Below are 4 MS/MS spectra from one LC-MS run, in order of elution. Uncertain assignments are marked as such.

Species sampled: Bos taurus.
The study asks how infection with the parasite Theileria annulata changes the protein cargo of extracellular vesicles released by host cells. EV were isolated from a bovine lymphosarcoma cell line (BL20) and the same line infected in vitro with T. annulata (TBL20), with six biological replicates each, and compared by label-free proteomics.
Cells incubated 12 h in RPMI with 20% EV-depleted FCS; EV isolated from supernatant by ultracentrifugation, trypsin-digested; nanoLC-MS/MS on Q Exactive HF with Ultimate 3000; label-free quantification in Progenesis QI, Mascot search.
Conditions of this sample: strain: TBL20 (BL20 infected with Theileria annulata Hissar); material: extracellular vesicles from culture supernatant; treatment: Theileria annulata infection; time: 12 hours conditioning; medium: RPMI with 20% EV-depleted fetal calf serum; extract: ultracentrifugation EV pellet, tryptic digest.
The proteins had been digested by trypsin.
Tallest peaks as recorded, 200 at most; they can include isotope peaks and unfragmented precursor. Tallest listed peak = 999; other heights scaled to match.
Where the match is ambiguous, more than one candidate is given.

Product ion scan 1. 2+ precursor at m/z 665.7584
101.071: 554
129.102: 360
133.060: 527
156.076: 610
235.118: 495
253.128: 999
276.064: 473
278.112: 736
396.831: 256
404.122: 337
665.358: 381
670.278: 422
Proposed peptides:
1. DC(+57.02)QAWDSQSPH (prob. 99%)
Calculated mass: 1329.5044 Da; Share of listed intensity explained: 63%; Bond coverage: 5 of 10; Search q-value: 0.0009; Cleavage: one end was not made by the enzyme; Order not shown by the fragments: D1-C2, A4-W5, D6-S9
Fragment matches:
101.071: Q immonium
156.076: y1
235.118: y2-H2O
253.128: y2
276.064: b2
404.122: b3
670.278: y6

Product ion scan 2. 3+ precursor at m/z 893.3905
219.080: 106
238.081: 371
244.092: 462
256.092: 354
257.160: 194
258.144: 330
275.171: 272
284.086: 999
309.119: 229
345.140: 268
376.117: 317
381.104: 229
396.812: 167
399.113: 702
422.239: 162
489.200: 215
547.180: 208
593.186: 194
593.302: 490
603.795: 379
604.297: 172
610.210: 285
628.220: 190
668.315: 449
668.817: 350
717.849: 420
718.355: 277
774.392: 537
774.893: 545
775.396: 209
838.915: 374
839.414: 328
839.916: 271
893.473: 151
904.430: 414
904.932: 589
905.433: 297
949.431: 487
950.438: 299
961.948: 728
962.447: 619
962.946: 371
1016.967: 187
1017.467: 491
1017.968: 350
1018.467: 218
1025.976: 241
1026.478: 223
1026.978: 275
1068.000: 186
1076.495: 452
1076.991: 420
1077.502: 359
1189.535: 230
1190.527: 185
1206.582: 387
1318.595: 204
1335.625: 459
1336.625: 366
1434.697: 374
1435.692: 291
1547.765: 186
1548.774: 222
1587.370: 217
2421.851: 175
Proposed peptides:
1. N(-17.03)GEDQTQDMELVETRPSGDGNFQK (prob. 70%)
Fragment matches:
244.092: internal DQ
256.092: a3
257.160: y2-H2O
258.144: y2-NH3
275.171: y2
284.086: b3
345.140: internal DQT
376.117: internal DME
381.104: b4-H2O
399.113: b4
422.239: y3
489.200: internal DMEL
593.302: y5
603.795: y11 2+
604.297: y11 2+ 13C
610.210: b6-H2O
628.220: b6
668.315: y12 2+
668.817: y12 2+ 13C
717.849: y13 2+
718.355: y13 2+ 13C
774.392: y14 2+
774.893: y14 2+ 13C
775.396: y14 2+ 13C2
838.915: y15 2+
839.414: y15 2+ 13C
839.916: y15 2+ 13C2
904.430: y16 2+
904.932: y16 2+ 13C
905.433: y16 2+ 13C2
949.431: y9
950.438: y9 13C
961.948: y17 2+
962.447: y17 2+ 13C
962.946: y17 2+ 13C2
1016.967: y18-H2O 2+
1017.467: y18-NH3 2+
1017.968: y18-NH3 2+ 13C
1018.467: y18-NH3 2+ 13C2
1025.976: y18 2+
1026.478: y18 2+ 13C
1026.978: y18 2+ 13C2
1076.495: y19 2+
1076.991: y19 2+ 13C
1077.502: y19 2+ 13C2
1189.535: y21-NH3 2+
1206.582: y11
1318.595: y12-NH3
1335.625: y12
1336.625: y12 13C
1434.697: y13
1435.692: y13 13C
1547.765: y14
1548.774: y14 13C

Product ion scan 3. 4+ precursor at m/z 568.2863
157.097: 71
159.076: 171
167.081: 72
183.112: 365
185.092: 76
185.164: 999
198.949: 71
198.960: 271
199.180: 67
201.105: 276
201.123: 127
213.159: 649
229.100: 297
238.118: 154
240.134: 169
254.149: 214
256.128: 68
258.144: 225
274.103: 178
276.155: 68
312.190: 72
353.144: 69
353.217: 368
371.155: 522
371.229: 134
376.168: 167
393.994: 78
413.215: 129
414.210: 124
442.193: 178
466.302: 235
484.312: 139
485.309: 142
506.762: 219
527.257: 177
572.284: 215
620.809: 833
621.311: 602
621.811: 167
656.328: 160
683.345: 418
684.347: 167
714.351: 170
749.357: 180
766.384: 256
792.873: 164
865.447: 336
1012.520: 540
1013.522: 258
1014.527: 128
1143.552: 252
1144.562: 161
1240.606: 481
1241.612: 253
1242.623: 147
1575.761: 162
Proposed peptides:
1. GTVLAEDQLAQMSKQLDM(+15.99)FK picked at isotope +1 (prob. 80%)
Fragment matches:
159.076: b2
240.134: b3-H2O
258.144: b3
353.217: b4-H2O
371.229: b4
506.762: y8 2+
572.284: y9 2+
1012.520: y8
1013.522: y8 13C
1014.527: y8 13C2
1143.552: y9
1144.562: y9 13C
1240.606: b12-NH3
1241.612: b12-NH3 13C
1242.623: b12-NH3 13C2

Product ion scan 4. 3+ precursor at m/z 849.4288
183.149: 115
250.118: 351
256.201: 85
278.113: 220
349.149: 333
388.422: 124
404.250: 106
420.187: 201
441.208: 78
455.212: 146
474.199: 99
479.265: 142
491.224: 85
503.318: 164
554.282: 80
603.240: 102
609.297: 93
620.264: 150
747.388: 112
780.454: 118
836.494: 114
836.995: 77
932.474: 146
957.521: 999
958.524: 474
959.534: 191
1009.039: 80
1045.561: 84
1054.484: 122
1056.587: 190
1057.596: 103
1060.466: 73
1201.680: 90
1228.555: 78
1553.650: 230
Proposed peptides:
1. (+57.02)-GYAAAEPTANGVSMLVPIEDVGSLK (prob. 40%)
Fragment matches:
250.118: a2
278.113: b2
349.149: b3
404.250: y4
420.187: b4
441.208: internal PTANG
455.212: internal PIED
479.265: y9 2+
491.224: b5
503.318: y5
554.282: internal PIEDV
620.264: b6
747.388: y7
957.521: y9
958.524: y9 13C
959.534: y9 13C2
1056.587: y10
1057.596: y10 13C
1060.466: b11
1228.555: b13-H2O